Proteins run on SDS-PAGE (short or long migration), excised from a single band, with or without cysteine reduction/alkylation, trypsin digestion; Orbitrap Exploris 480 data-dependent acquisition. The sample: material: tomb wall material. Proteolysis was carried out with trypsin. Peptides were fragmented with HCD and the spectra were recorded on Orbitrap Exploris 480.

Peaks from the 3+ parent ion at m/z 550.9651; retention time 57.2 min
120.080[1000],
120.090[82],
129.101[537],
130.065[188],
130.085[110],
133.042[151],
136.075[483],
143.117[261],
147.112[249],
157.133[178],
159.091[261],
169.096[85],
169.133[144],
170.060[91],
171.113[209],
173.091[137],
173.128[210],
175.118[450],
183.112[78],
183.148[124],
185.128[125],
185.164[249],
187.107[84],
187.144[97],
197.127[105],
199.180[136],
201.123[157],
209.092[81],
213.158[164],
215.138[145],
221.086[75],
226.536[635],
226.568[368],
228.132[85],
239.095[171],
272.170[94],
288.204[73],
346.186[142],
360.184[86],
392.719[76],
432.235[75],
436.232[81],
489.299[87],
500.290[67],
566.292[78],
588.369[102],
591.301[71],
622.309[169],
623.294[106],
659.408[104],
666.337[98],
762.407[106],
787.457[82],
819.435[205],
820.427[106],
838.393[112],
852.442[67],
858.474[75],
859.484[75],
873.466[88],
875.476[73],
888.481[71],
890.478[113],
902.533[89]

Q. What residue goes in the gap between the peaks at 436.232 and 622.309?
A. The spacing comes out at 186.077. That corresponds to tryptophan (W), residue mass 186.079.

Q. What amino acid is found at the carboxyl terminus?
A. It is lysine (K).

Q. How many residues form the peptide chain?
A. Residue count: 15.

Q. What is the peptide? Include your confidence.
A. VAHQWPIC[Carbamidomethyl]AVGATLK [very strong]

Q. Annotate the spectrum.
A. y1-H2O 129.10, W immonium 159.09, a2 143.12, y1 147.11, b2 171.11, y8 819.44, b5 622.31, C(cam) immonium 133.04, y1-NH3 130.09, y7 659.41, y6 588.37, y5 489.30, b6^2 360.18, b4 436.23

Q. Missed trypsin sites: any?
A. No site was missed.